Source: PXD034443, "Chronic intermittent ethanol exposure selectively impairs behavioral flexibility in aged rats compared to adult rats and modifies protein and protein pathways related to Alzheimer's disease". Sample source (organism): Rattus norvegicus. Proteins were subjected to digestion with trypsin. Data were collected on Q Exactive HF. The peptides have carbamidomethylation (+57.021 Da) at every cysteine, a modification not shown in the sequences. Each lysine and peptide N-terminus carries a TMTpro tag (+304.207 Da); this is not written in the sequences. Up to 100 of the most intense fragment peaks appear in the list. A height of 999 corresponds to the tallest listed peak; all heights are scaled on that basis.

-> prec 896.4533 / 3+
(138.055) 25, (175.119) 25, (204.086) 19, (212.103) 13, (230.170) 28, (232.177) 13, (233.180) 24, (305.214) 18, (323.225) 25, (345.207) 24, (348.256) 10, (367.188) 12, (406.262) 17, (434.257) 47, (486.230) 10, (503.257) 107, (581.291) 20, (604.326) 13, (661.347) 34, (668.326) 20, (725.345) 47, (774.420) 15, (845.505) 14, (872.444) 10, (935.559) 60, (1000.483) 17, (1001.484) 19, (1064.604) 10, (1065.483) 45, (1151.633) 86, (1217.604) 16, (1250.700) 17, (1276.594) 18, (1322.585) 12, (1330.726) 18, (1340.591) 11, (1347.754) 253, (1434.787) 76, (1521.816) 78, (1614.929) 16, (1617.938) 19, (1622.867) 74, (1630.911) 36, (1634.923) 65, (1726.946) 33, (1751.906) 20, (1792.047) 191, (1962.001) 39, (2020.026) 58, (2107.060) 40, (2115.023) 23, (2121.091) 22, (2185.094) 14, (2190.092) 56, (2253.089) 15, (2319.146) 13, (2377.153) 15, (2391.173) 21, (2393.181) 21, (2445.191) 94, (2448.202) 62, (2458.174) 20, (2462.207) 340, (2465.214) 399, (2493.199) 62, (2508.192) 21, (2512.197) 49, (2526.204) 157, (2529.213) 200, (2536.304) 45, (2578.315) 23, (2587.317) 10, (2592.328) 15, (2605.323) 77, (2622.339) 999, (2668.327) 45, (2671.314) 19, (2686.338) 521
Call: EM(ox)SGPNETSSPVSEKPSGSR 99%
Modifications: oxidation on M2
Chemical formula: C98[13C]14H185N27[15N]4O42S
Precursor mass error: +0.6 ppm
Cleavages seen: 15 of 19
Stretches of unproven order: P5-N6, P16-S19
Marked peaks: {"y10": 1347.754, "y5": 503.257, "y8": 1151.633, "y12": 1521.816, "y11": 1434.787, "y13": 1622.867, "y6": 935.559, "y17": 2020.026, "y19-CH4SO": 2190.092, "b1": 434.257, "b4": 725.345, "b7": 1065.483, "y18": 2107.060, "b4-CH4SO": 661.347, "y1": 175.119, "b15-CH4SO": 2121.091, "y14": 1751.906, "b2": 581.291, "b3": 668.326, "b7-CH4SO": 1001.484, "cleaved tag": 305.214, "b10-CH4SO": 1276.594, "y10-NH3": 1330.726, "a1": 406.262, "y9": 1250.700, "int(PVSEK)": 845.505, "b15": 2185.094, "b3-CH4SO": 604.326, "b10-H2O": 1322.585, "b10": 1340.591, "y5-NH3": 486.230, "y7": 1064.604, "b6-CH4SO": 872.444}